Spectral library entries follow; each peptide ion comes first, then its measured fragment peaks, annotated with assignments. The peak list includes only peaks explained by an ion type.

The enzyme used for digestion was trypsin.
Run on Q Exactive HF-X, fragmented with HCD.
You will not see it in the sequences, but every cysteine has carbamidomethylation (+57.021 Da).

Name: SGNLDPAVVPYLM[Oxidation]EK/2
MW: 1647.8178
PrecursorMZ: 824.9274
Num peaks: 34
129.104 10 y1-H2O
136.078 14 imm. Y
145.063 10 b2
147.115 9 y1
169.099 11 internal-PA
200.143 6 internal-NL-CO
228.138 15 internal-NL
259.107 83 b3
268.169 19 internal-PAV
284.127 6 internal-DPA
343.166 11 internal-NLD
344.199 19 a4
367.239 13 internal-PAVV
372.193 25 b4
423.197 9 y3
459.226 6 a5
469.207 9 b5-H2O
470.194 30 b5-NH3
487.221 47 b5
521.253 6 internal-PYLM[Oxidation]
536.283 7 y4
581.821 9 y10²⁺
655.313 8 b7
732.403 29 y6-CH4SO
754.382 15 b8
796.402 100 y6
831.476 11 y7-CH4SO
853.448 9 b9
895.472 40 y7
994.541 12 y8
1065.578 7 y9
1098.634 34 y10-CH4SO
1162.633 91 y10
1277.662 18 y11
Match confidence: high

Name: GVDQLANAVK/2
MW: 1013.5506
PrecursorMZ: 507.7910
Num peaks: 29
101.073 2 imm. Q
129.104 100 a2
130.088 7 y1-NH3
147.115 15 y1
157.099 30 b2
186.090 3 internal-AN
215.106 2 internal-VD
244.096 19 internal-DQ
246.185 6 y2
257.128 7 internal-ANA
272.128 8 b3
285.160 4 internal-NAV
299.176 2 internal-LAN
317.223 7 y3
357.180 4 internal-DQL
370.212 4 internal-LANA
400.188 5 b4
421.229 2 y8-NH3²⁺
428.219 2 internal-DQLA
431.268 10 y4
485.280 3 y5-NH3
502.305 32 y5
513.273 3 b5
615.391 28 y6
726.426 7 y7-NH3
743.452 8 y7
840.471 2 y8-H2O
841.456 5 y8-NH3
858.480 32 y8
Match confidence: high

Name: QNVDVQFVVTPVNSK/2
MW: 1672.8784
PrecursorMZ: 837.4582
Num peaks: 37
101.073 12 a1
129.104 34 y1-H2O
130.089 6 y1-NH3
147.115 13 y1
225.102 11 b2-H2O
226.085 17 b2-NH3
228.138 8 internal-VQ
234.149 8 y2
243.112 41 b2
324.171 10 b3-H2O
325.155 23 b3-NH3
342.181 21 b3
343.164 8 internal-DVQ
348.193 24 y3
439.199 19 b4-H2O
440.184 54 b4-NH3
457.208 18 b4
527.292 7 y5-NH3
538.274 9 b5-H2O
539.250 23 b5-NH3
544.317 100 y5
556.281 12 b5
645.366 53 y6
667.315 8 b6-NH3
744.436 37 y7
814.387 14 b7-NH3
828.456 21 precursor-H2O²⁺
828.954 25 precursor-H2O²⁺ isotope
831.410 6 b7
843.506 33 y8
913.461 6 b8-NH3
990.583 34 y9
1101.606 15 y10-NH3
1118.636 28 y10
1217.702 8 y11
1332.734 18 y12
1431.806 6 y13
Match confidence: high